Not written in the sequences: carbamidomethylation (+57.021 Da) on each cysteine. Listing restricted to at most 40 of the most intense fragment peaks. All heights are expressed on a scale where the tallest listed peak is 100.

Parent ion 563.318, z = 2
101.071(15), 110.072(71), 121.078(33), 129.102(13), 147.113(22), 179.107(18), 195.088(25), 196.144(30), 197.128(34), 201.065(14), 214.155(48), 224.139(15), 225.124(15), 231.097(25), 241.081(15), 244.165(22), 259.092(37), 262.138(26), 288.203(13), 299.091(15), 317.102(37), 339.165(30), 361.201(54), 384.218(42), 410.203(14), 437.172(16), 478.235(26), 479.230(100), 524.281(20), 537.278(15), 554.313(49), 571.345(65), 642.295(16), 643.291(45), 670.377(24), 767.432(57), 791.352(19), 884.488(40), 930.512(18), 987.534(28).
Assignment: QLGGAQPIVDK
Match confidence: almost certain, 99%
Other possibilities: none in contention
Calculated mass: 1124.6190 Da
Matched intensity: 34%
Cleavages seen: 5 of 10
Measured neutral mass: 1124.621 Da
Order taken from the database: Q1-L2, G3-Q6, P7-I8
Fragment assignments: 571.35 y(5), 361.20 y(3), 554.31 p-H2O++, 214.16 a(2), 884.49 y(9), 339.17 b(4)-NH3, 262.14 y(2), 147.11 y(1), 537.28 b(6)-H2O, 225.12 b(2)-NH3, 101.07 a(1), 224.14 b(2)-H2O, 410.20 b(5)-NH3, 129.10 y(1)-H2O

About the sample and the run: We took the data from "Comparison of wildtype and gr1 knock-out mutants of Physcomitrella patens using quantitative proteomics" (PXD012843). Taxon: Physcomitrium patens. Digestion enzyme: trypsin. The peptide ions were fragmented by HCD; the mass spectrometer was Q Exactive.